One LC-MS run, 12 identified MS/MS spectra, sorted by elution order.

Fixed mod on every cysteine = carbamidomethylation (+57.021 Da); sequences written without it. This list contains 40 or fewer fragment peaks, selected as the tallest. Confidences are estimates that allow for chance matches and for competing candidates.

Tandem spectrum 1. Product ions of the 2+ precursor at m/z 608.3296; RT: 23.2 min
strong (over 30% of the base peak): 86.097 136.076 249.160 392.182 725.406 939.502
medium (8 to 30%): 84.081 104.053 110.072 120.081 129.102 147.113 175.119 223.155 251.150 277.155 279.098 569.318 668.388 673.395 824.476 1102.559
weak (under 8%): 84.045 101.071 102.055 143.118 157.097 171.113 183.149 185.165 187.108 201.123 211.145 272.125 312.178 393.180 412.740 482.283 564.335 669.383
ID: IYDVGVSGLHR
Confidence: secure
Competing matches: n/a
Protein's organism: Anaerostipes caccae
Peak labels:
m/z 86.10: immonium L/I
m/z 110.07: immonium H
m/z 129.10: int VG-CO
m/z 136.08: immonium Y
m/z 143.12: int GL-CO
m/z 157.10: int VG
m/z 171.11: int GL
m/z 175.12: y1
m/z 187.11: int VS
m/z 223.16: int LH-CO
m/z 249.16: a2
m/z 251.15: int LH
m/z 272.13: int DVG
m/z 277.16: b2
m/z 279.10: int YD
m/z 312.18: y2
m/z 392.18: b3
m/z 412.74: y8++
m/z 482.28: y4
m/z 569.32: y5
m/z 668.39: y6
m/z 725.41: y7
m/z 824.48: y8
m/z 939.50: y9
m/z 1102.56: y10

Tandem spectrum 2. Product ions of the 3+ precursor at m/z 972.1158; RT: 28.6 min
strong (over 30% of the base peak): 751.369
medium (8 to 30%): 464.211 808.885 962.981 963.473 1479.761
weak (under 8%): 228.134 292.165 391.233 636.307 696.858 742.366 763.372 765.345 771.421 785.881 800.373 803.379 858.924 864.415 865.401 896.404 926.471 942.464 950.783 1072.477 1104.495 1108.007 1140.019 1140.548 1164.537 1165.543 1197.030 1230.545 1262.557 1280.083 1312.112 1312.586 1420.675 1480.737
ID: YKVMNAPERM(+15.99)EEEQGEIVECSIEK
Confidence: probable
Competing matches: n/a
Protein's organism: Anaerostipes caccae
Peak labels:
m/z 292.17: b2
m/z 391.23: b3
m/z 765.35: y6
m/z 864.42: y7
m/z 950.78: parent-CH4SO+++
m/z 1104.50: y18++
m/z 1140.02: b19++
m/z 1197.03: y20++
m/z 1262.56: y21++
m/z 1420.68: y12

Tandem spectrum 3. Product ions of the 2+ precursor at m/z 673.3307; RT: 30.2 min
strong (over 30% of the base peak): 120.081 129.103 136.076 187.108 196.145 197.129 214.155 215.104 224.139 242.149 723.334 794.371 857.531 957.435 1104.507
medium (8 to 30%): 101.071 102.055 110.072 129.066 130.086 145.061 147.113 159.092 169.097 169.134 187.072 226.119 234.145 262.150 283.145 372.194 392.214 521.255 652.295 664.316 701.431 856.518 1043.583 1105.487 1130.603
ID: QIFYAAMEGTSK
Confidence: secure
Competing matches: n/a
Protein's organism: Anaerostipes caccae
Peak labels:
m/z 101.07: a1
m/z 102.06: immonium E
m/z 120.08: immonium F
m/z 129.10: y1-H2O
m/z 130.09: y1-NH3
m/z 136.08: immonium Y
m/z 147.11: y1
m/z 187.07: int EG
m/z 214.16: a2
m/z 224.14: b2-H2O
m/z 234.15: y2
m/z 242.15: b2
m/z 372.19: b3-NH3
m/z 392.21: y4
m/z 521.26: y5
m/z 652.30: y6
m/z 664.32: parent-H2O++
m/z 723.33: y7
m/z 794.37: y8
m/z 957.44: y9
m/z 1104.51: y10

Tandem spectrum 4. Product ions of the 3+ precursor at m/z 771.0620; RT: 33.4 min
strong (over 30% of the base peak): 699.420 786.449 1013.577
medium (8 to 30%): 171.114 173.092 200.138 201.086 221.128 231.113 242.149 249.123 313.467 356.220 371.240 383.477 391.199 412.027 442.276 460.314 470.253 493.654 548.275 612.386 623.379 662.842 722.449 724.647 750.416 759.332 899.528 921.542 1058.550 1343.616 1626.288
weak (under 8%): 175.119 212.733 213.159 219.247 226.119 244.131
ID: GVYAAHCPQSNLNLSSGIAPVR
Confidence: probable
Competing matches: n/a
Protein's organism: Anaerostipes caccae
Peak labels:
m/z 171.11: int GI
m/z 175.12: y1
m/z 226.12: int PQ
m/z 242.15: int GIA
m/z 371.24: y3
m/z 391.20: b4
m/z 442.28: y4
m/z 612.39: y6
m/z 699.42: y7
m/z 759.33: b7
m/z 786.45: y8
m/z 899.53: y9
m/z 1013.58: y10

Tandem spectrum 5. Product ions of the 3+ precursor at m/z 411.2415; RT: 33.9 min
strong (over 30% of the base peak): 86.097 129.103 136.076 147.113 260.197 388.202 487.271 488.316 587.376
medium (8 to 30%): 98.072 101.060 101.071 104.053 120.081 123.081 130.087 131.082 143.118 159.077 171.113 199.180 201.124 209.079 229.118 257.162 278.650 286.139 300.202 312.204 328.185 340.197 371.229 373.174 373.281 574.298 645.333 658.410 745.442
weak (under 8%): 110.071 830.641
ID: KGAMVSAVDLLK
Confidence: secure
Competing matches: n/a
Protein's organism: Anaerostipes caccae
Peak labels:
m/z 86.10: immonium L/I
m/z 104.05: immonium M
m/z 120.08: b3-H2O++
m/z 129.10: y1-H2O
m/z 130.09: y1-NH3
m/z 131.08: int SA-CO
m/z 143.12: int AV-CO
m/z 147.11: y1
m/z 159.08: int SA
m/z 171.11: int AV
m/z 201.12: int DL-CO
m/z 229.12: int DL
m/z 257.16: b3
m/z 260.20: y2
m/z 278.65: b6-H2O++
m/z 286.14: int AVD
m/z 328.19: int VDL
m/z 373.17: int SAVD
m/z 373.28: y3
m/z 388.20: b4
m/z 487.27: b5
m/z 488.32: y4
m/z 574.30: b6
m/z 587.38: y5
m/z 645.33: b7
m/z 658.41: y6
m/z 745.44: y7

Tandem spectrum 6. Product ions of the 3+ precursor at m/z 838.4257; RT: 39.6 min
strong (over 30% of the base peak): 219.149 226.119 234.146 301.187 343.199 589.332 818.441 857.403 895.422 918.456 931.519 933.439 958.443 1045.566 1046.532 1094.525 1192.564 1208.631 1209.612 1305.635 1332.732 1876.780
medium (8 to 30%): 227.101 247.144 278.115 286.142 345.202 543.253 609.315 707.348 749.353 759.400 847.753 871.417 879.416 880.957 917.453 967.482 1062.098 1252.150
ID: SATPEKDQTYALYNLTQNQLSK
Confidence: probable
Competing matches: n/a
Protein's organism: Anaerostipes caccae
Peak labels:
m/z 234.15: y2
m/z 343.20: int LTQ
m/z 589.33: y5
m/z 818.44: y7
m/z 857.40: b8
m/z 931.52: y8
m/z 958.44: b9
m/z 1045.57: y9
m/z 1208.63: y10
m/z 1305.64: b12

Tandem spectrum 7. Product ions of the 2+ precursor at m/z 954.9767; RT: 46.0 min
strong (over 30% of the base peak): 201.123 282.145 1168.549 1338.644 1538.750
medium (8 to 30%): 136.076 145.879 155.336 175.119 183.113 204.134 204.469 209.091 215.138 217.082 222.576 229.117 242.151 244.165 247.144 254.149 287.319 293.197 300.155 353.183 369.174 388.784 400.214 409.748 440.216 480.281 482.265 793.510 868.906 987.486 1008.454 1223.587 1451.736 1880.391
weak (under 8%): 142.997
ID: EVAASLGISEDDLELYGK
Confidence: probable
Competing matches: n/a
Protein's organism: Anaerostipes caccae
Peak labels:
m/z 136.08: immonium Y
m/z 201.12: a2
m/z 204.13: y2
m/z 217.08: int SE
m/z 229.12: b2
m/z 242.15: int VAA
m/z 282.15: b3-H2O
m/z 300.16: b3
m/z 353.18: b4-H2O
m/z 440.22: b5-H2O
m/z 480.28: y4
m/z 1168.55: y10
m/z 1338.64: y12
m/z 1451.74: y13
m/z 1538.75: y14

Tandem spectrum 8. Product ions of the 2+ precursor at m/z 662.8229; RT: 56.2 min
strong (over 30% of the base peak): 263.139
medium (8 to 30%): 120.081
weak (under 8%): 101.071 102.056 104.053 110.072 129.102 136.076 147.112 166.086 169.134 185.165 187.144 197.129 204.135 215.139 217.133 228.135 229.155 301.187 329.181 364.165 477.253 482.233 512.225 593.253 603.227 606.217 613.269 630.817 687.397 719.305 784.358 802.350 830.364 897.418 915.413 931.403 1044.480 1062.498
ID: ITGGLGGGMGGGFPF
Confidence: probable
Competing matches: n/a
Protein's organism: Anaerostipes caccae
Peak labels:
m/z 104.05: immonium M
m/z 120.08: immonium F
m/z 166.09: y1
m/z 187.14: a2
m/z 197.13: b2-H2O
m/z 215.14: b2
m/z 228.14: int GGL
m/z 263.14: y2
m/z 301.19: a4
m/z 329.18: b4
m/z 897.42: b12-H2O
m/z 1062.50: b13

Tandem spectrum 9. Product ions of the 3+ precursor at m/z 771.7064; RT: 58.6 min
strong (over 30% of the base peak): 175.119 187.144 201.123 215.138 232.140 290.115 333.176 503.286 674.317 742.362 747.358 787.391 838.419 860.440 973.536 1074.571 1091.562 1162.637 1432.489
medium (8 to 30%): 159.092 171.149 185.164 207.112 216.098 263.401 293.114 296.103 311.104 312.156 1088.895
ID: AAM(+15.99)ALAELCYETLIDEGIDAK
Confidence: probable
Competing matches: n/a
Protein's organism: Anaerostipes caccae
Peak labels:
m/z 187.14: int TL-CO
m/z 201.12: y2-NH3
m/z 215.14: int TL
m/z 290.12: b3
m/z 293.11: int YE
m/z 333.18: y3
m/z 503.29: y5
m/z 674.32: b7
m/z 747.36: y7
m/z 787.39: b8
m/z 860.44: y8
m/z 973.54: y9
m/z 1074.57: y10

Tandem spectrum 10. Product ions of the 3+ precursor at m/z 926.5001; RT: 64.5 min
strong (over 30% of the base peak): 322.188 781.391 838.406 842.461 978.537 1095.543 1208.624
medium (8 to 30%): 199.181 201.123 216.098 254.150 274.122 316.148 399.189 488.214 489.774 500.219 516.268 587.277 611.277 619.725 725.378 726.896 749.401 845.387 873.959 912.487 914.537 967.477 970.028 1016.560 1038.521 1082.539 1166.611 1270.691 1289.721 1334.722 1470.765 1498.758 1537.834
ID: TVSEVVNILNKESGVLGLSGGISSDFR
Confidence: probable
Competing matches: n/a
Protein's organism: Anaerostipes caccae
Peak labels:
m/z 201.12: b2
m/z 316.15: int VSE
m/z 322.19: y2
m/z 399.19: b4-H2O
m/z 516.27: b5
m/z 611.28: y5
m/z 726.90: b14-H2O++
m/z 781.39: y7
m/z 838.41: y8
m/z 842.46: b8
m/z 1038.52: y10
m/z 1095.54: y11
m/z 1208.62: y12
m/z 1470.77: b14

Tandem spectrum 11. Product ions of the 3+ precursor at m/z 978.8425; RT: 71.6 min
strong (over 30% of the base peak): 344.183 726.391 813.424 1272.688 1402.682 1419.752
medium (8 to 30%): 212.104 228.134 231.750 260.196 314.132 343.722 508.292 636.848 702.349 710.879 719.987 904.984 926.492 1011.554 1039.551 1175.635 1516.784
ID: ASHLVFASPTYNGGIFPNMETVLLDLK
Confidence: probable
Competing matches: n/a
Protein's organism: Anaerostipes caccae
Peak labels:
m/z 212.10: int PN
m/z 228.13: int GGI
m/z 260.20: y2
m/z 508.29: b5
m/z 636.85: y11++
m/z 726.39: b7
m/z 813.42: b8
m/z 1175.64: y10
m/z 1272.69: y11
m/z 1402.68: b14
m/z 1419.75: y12

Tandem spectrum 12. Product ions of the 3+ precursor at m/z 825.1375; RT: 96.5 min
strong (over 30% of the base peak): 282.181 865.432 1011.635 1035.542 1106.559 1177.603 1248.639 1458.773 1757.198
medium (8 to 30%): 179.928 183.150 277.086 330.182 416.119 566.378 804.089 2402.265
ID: FTVLTAVGLLPIAAAGIDIDEFVK
Confidence: probable
Competing matches: n/a
Protein's organism: Anaerostipes caccae
Peak labels:
m/z 282.18: int PIA
m/z 330.18: b3-H2O
m/z 865.43: y7
m/z 1035.54: y9
m/z 1106.56: y10
m/z 1177.60: y11
m/z 1248.64: y12
m/z 1458.77: y14

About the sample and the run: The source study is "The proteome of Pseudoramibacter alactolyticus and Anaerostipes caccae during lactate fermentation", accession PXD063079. Species in the dataset: Anaerostipes caccae and Pseudoramibacter alactolyticus. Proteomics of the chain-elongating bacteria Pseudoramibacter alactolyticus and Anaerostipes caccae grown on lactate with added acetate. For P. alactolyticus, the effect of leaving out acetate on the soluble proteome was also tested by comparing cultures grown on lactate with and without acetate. Recorded for this sample: material: cells; time: mid-exponential phase. The proteins had been digested by trypsin. Instrument = Q Exactive; fragmentation = HCD.